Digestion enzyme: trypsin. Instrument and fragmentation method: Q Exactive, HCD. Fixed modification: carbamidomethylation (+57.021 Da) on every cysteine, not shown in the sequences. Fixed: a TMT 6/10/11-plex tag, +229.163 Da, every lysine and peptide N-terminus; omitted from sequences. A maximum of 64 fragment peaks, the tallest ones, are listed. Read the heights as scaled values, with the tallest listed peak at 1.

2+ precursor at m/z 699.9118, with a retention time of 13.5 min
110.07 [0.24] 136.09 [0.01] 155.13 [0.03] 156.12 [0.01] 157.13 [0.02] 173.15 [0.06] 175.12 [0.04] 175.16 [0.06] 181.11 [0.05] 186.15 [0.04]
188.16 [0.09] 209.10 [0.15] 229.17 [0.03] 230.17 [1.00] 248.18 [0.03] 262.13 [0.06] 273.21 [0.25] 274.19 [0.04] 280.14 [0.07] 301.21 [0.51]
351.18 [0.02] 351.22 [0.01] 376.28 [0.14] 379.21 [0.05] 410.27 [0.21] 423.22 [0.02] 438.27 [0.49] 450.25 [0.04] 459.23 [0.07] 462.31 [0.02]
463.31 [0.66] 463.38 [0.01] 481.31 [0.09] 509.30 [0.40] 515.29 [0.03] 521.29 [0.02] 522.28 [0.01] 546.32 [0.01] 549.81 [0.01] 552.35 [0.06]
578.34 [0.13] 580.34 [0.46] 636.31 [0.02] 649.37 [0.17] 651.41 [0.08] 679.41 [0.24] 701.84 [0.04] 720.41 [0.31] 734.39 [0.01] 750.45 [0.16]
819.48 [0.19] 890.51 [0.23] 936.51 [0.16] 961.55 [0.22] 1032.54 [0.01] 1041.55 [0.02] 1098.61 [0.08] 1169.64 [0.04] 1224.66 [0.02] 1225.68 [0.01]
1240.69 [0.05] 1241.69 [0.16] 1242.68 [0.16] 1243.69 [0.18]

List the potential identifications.
  AHAAVAADSK, probability 99%

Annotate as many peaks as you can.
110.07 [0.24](Imm-H) 136.09 [0.01](?) 155.13 [0.03](?) 156.12 [0.01](?) 157.13 [0.02](?) 173.15 [0.06](?) 175.12 [0.04](?) 175.16 [0.06](?) 181.11 [0.05](int(HA-28)) 186.15 [0.04](?)
188.16 [0.09](?) 209.10 [0.15](int(HA)) 229.17 [0.03](?) 230.17 [1.00](whole tag) 248.18 [0.03](?) 262.13 [0.06](?) 273.21 [0.25](a1) 274.19 [0.04](?) 280.14 [0.07](int(HAA)) 301.21 [0.51](b1)
351.18 [0.02](?) 351.22 [0.01](?) 376.28 [0.14](y1) 379.21 [0.05](int(HAAV)) 410.27 [0.21](a2) 423.22 [0.02](?) 438.27 [0.49](b2) 450.25 [0.04](?) 459.23 [0.07](?) 462.31 [0.02](?)
463.31 [0.66](y2) 463.38 [0.01](?) 481.31 [0.09](a3) 509.30 [0.40](b3) 515.29 [0.03](?) 521.29 [0.02](?) 522.28 [0.01](?) 546.32 [0.01](?) 549.81 [0.01](y9^2) 552.35 [0.06](a4)
578.34 [0.13](y3) 580.34 [0.46](b4) 636.31 [0.02](?) 649.37 [0.17](y4) 651.41 [0.08](a5) 679.41 [0.24](b5) 701.84 [0.04](?) 720.41 [0.31](y5) 734.39 [0.01](?) 750.45 [0.16](b6)
819.48 [0.19](y6) 890.51 [0.23](y7) 936.51 [0.16](b8) 961.55 [0.22](y8) 1032.54 [0.01](?) 1041.55 [0.02](?) 1098.61 [0.08](y9) 1169.64 [0.04](?) 1224.66 [0.02](?) 1225.68 [0.01](?)
1240.69 [0.05](?) 1241.69 [0.16](?) 1242.68 [0.16](?) 1243.69 [0.18](?)

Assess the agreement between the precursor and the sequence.
m/z (calc) = 699.9089; error = +4.1 ppm.

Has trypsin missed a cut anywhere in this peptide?
No.

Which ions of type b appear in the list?
b1, b2, b3, b4, b5, b6 and b8.

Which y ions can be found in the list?
y1, y2, y3, y4, y5, y6, y7, y8 and y9.